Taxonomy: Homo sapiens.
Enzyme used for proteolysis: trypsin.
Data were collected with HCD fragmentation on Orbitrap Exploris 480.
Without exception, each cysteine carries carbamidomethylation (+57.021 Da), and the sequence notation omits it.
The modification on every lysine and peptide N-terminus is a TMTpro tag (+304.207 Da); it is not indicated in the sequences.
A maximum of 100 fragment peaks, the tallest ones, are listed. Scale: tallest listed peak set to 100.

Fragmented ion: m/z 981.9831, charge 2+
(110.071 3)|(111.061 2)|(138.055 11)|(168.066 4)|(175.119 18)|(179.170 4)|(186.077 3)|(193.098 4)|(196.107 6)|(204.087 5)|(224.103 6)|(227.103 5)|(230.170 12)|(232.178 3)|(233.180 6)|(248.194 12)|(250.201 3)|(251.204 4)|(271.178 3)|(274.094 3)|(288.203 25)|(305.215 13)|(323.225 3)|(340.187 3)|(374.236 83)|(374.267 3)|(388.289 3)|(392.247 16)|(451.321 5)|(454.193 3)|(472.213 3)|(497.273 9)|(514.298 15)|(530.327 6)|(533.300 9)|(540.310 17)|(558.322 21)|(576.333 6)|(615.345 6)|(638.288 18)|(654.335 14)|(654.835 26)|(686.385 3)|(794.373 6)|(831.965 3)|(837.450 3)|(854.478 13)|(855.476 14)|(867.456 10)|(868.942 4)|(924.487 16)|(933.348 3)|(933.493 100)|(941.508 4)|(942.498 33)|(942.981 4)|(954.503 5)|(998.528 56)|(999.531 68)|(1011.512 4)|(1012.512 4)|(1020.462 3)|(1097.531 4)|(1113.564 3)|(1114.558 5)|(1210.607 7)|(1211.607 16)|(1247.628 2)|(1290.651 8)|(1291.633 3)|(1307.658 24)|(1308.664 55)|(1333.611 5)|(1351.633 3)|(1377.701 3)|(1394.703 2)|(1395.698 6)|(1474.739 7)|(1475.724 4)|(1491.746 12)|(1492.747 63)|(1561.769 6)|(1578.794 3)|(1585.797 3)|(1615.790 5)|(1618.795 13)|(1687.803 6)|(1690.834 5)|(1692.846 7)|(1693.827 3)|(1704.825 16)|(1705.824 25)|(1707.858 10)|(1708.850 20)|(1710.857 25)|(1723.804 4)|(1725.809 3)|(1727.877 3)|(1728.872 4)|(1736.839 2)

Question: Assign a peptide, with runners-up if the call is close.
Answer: S[Phospho]PSPPDGSPAATPEIR
Estimated confidence: very strong, 99%

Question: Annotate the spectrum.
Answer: 175.119: y1, 288.203: y2, 514.298: y4, 615.345: y5, 686.385: y6, 854.478: y8, 941.508: y9, 998.528: y10, 1113.564: y11, 1210.607: y12, 1307.658: y13, 654.335: y13^2+, 1394.703: y14, 1491.746: y15, 472.213: b1, 271.178: y2-17, 497.273: y4-17, 837.450: y8-17, 558.322: b3-98, 638.288: b3-18, 867.456: b6-98, 1011.512: b8-98, 340.187: internal PEI, 454.193: internal PPDGS, 305.215: tag ion, 855.476: y8 isotope, 999.531: y10 isotope, 1012.512: b8-98 isotope

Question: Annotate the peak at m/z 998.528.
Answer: The ion observed at m/z 998.528 is y10. It represents the last 10 residues (GSPAATPEIR), charge 1+.

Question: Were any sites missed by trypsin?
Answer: There are none.

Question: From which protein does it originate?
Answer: Myc box-dependent-interacting protein 1 (BIN1, O00499), residues 296 to 311.